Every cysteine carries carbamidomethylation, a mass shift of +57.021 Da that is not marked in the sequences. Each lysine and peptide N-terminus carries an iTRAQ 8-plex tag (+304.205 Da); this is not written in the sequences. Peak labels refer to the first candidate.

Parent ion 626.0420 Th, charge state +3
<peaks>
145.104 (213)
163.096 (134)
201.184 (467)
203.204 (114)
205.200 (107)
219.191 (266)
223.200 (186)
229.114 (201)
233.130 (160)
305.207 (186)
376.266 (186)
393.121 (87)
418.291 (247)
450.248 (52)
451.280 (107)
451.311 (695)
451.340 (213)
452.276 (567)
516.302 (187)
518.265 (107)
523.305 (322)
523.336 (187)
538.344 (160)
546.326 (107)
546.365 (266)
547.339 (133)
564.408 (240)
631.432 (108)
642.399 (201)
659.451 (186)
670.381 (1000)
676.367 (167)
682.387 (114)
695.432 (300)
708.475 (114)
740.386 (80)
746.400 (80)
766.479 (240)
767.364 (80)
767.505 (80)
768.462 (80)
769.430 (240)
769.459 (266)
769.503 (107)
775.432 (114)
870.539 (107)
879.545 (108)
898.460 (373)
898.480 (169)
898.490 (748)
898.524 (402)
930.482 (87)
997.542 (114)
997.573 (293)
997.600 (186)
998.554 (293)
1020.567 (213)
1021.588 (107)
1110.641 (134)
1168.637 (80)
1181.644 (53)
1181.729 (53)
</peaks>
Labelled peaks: 305.21 = intact tag, 451.31 = y1, 452.28 = b1, 523.31 = b2, 564.41 = y2, 642.40 = a3, 670.38 = b3, 695.43 = y3, 766.48 = y4, 769.46 = b4, 879.55 = y5, 898.49 = b5, 997.57 = b6, 1110.64 = b7
Rank 1: FAFVEVIAMIK
Probability correct: 99%
Modifications: only the fixed ones
Theoretical neutral mass: 1875.1153 Da
Precursor mass error: -5.9 ppm
Cleavages seen: 10 of 10
From protein: Cytoplasmic FMR1-interacting protein (CYFIP2, A0ABI7WWW9)
Organism: Felis catus
Stretches of unproven order: none

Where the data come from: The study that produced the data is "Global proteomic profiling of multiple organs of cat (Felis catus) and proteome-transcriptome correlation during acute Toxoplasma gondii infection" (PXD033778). Sample source (organism): Felis catus. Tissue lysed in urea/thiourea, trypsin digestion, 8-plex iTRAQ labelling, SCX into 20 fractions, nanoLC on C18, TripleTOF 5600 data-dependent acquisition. Recorded for this sample: time: 7 days post-infection. Digested with trypsin. The mass spectrometer used for acquisition was TripleTOF 5600.